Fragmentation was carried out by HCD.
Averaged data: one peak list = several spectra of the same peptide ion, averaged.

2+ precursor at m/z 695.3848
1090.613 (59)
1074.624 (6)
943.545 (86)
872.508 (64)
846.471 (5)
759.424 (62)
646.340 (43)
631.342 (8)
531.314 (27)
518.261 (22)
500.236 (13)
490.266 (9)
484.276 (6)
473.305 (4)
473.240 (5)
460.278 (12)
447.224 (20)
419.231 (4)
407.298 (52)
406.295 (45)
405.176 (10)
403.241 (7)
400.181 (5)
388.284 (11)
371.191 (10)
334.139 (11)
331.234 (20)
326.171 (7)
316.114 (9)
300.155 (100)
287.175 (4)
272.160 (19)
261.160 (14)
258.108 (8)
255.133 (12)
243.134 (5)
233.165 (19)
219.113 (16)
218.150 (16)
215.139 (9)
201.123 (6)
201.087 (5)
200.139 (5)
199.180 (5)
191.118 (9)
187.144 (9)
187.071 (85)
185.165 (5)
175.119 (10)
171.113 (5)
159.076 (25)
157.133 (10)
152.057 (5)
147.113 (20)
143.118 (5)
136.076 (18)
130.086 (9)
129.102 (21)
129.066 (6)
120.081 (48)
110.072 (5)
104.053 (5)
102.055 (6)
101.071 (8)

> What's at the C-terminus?
K (lysine).

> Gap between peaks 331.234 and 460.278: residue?
Between the peaks lies a gap of 129.044, matching glutamate (E), for which the residue mass is 129.043.

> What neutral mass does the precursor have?
(m/z − 1.00728) × 2 = 1388.755 Da.

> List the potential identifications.
DALFALLDAELAK - confident, 99%

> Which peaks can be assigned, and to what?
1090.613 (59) y10
1074.624 (6) ?
943.545 (86) y9
872.508 (64) y8
846.471 (5) ?
759.424 (62) y7
646.340 (43) y6
631.342 (8) b6
531.314 (27) y5
518.261 (22) b5
500.236 (13) ?
490.266 (9) a5
484.276 (6) ?
473.305 (4) ?
473.240 (5) ?
460.278 (12) y4
447.224 (20) b4
419.231 (4) a4
407.298 (52) ?
406.295 (45) ?
405.176 (10) ?
403.241 (7) ?
400.181 (5) ?
388.284 (11) ?
371.191 (10) ?
334.139 (11) ?
331.234 (20) y3
326.171 (7) ?
316.114 (9) DAE internal
300.155 (100) b3
287.175 (4) ?
272.160 (19) a3
261.160 (14) LF internal
258.108 (8) ?
255.133 (12) ?
243.134 (5) EL internal
233.165 (19) LF-28 internal
219.113 (16) FA internal
218.150 (16) y2
215.139 (9) EL-28 internal
201.123 (6) y2-17
201.087 (5) AE internal
200.139 (5) y2-18
199.180 (5) ?
191.118 (9) FA-28 internal
187.144 (9) ?
187.071 (85) b2
185.165 (5) ?
175.119 (10) ?
171.113 (5) ?
159.076 (25) a2
157.133 (10) ?
152.057 (5) ?
147.113 (20) y1
143.118 (5) ?
136.076 (18) ?
130.086 (9) y1-17
129.102 (21) y1-18
129.066 (6) ?
120.081 (48) F immonium
110.072 (5) ?
104.053 (5) ?
102.055 (6) E immonium
101.071 (8) ?

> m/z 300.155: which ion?
The ion observed at m/z 300.155 is b3. It represents the first 3 residues (DAL), charge 1+.

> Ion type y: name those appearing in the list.
y1, y2, y3, y4, y5, y6, y7, y8, y9 and y10.

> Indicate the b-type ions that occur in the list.
b2, b3, b4, b5 and b6.